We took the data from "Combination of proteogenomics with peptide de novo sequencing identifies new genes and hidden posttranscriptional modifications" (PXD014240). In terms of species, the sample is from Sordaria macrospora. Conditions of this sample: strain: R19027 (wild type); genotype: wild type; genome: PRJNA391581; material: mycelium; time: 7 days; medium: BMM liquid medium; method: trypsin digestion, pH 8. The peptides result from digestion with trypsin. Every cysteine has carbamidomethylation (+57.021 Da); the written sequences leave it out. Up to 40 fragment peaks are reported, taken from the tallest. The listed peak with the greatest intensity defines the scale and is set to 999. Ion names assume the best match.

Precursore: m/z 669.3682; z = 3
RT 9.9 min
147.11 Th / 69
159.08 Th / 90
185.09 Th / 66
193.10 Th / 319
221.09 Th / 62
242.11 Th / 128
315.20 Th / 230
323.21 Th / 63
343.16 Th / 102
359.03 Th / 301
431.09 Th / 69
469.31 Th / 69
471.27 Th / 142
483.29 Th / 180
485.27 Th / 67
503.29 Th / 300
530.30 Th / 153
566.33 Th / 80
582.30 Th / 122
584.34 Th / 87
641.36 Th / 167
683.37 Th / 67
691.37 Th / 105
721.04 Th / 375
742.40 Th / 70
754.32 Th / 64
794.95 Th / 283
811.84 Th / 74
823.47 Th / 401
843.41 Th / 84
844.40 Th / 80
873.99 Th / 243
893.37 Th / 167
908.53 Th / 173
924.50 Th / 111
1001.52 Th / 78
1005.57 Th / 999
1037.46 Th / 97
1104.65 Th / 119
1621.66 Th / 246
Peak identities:
147.11: y1+ +K
315.20: y3+ +PA
483.29: y5+ +PA
683.37: y7+ +AE
908.53: y9+ +PK
1005.57: y10+ +P
503.29: y10++
1104.65: y11+ +V
794.95: y16++
823.47: y17++ +G
873.99: y18++ +T
924.50: y19++ +T
159.08: b2+ +AS
1001.52: b11+
242.11: b3-H2O+
343.16: b4-H2O+
323.21: internal-PPK
485.27: internal-PTASK
584.34: internal-PTASKV
Top hit: ASTTGPTASKVPPKAEPAPAK
How sure: 99%
Chemical formula: C88H148N24O29; Calculated mass: 2005.0844 Da; Intensity explained: 57%; Protein match: Arf-GAP domain-containing protein (SMACR_06317, A0A8S8ZWG4); Protein positions: 200-220; Neutral mass: 2005.083 Da